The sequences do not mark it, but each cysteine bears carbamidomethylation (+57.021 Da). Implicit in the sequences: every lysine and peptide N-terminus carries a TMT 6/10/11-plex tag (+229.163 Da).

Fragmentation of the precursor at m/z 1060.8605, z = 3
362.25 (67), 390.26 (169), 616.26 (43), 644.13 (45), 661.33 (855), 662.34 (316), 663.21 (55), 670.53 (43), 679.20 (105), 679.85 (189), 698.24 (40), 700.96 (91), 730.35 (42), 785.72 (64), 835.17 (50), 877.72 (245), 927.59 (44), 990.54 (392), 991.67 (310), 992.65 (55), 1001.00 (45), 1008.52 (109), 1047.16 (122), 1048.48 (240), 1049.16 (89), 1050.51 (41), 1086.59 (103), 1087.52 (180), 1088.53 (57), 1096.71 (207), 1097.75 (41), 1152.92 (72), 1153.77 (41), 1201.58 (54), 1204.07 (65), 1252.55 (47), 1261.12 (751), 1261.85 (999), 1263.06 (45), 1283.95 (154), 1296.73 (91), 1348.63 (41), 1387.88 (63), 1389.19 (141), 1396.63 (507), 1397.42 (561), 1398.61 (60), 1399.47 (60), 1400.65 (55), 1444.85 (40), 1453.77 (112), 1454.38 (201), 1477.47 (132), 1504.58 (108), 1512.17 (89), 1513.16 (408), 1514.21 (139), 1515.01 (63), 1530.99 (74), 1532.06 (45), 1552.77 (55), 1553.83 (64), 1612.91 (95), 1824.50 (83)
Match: CPENFIPLQAIVPDRDYFDAGQETR
Probability: 0.99
PTMs: only the fixed ones | Molecular formula: C138[13C]4H215N36[15N]O44S | Theoretical neutral mass: 3179.5549 Da | Precursor error: +1.5 ppm | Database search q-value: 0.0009 | Source protein: 4Fe-4S dicluster domain-containing protein (PAPYR_4505, A0ABQ8UKW8) | Order taken from the database: P2-E3, I6-P7, L8-I11, P13-R15, Y17-D19, A20-R25
Peak annotations: a1 at 362.25; b1 at 390.26; b3 at 616.26; y6 at 661.33; y6 isotope at 662.34; b4 at 730.35; y13++ at 785.72; y14++ at 835.17; b6 or b15++ at 990.54; b16++ at 1048.48; y9 at 1086.59; b7 at 1087.52; b7 isotope at 1088.53; y20++ at 1152.92; y10 at 1201.58; b19++ at 1261.12; y24++ at 1396.63; y13-NH3 at 1552.77; y13-NH3 isotope at 1553.83

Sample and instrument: The sample originates from Paratrimastix pyriformis. Sample conditions: material: cells; tmt channels: differential centrifugation subcellular fractions (LOPIT). Proteins were proteolysed with trypsin. The fragmentation method was CID, and the measurements were made on Orbitrap Fusion. Fragment m/z values are accurate only to about 0.5.